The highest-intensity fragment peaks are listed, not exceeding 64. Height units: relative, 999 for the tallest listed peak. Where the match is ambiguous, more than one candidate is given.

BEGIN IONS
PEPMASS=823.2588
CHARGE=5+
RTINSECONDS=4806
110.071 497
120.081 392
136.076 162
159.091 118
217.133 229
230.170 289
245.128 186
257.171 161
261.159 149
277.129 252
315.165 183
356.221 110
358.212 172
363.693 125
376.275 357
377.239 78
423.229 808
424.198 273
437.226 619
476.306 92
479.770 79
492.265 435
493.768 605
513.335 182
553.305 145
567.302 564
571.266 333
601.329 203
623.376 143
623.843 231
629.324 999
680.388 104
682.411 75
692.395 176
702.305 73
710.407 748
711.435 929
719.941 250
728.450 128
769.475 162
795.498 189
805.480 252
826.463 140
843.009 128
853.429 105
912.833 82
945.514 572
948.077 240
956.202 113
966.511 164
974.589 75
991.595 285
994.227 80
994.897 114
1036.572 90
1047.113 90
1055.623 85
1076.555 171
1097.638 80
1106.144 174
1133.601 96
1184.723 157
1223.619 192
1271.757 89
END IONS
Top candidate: [TMT6plex]-FDHPFLFIIFEEHTQSPIFVGK[TMT6plex]VVDPTHK[TMT6plex] (50%); else [TMT6plex]-FDHPFLFIIFEEHTQSPLFVGK[TMT6plex]VVDPTHK[TMT6plex] (50%)
Neutral mass: 4111.258 Da
Annotated peaks (best match):
m/z 110.071: Imm-H
m/z 120.081: Imm-F
m/z 217.133: int PF-CO
m/z 230.170: cleaved tag
m/z 245.128: int PF
m/z 257.171: y2++
m/z 261.159: int FL
m/z 315.165: b3++
m/z 356.221: y4++
m/z 358.212: int PFL
m/z 363.693: b4++
m/z 376.275: y1
m/z 377.239: b1
m/z 437.226: b5++
m/z 492.265: b2
m/z 493.768: b6++
m/z 513.335: y2
m/z 567.302: b7++
m/z 601.329: a3
m/z 623.843: b8++
m/z 629.324: b3
m/z 680.388: b9++
m/z 711.435: y4
m/z 719.941: y9++
m/z 769.475: y10++
m/z 826.463: y5
m/z 843.009: y11++
m/z 948.077: y13++
m/z 956.202: y21+++
m/z 991.595: y14++
m/z 1047.113: y15-NH3++
m/z 1055.623: y15++
m/z 1097.638: y16-NH3++
m/z 1106.144: y16++
m/z 1133.601: b7

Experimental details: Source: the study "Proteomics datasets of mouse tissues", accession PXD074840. Species: Mus musculus. Sample details: strain: C57BL/6N; sex: male and female mixed in TMT set. Enzyme used for proteolysis: trypsin. How were the spectra acquired? On Orbitrap Exploris 240, using HCD.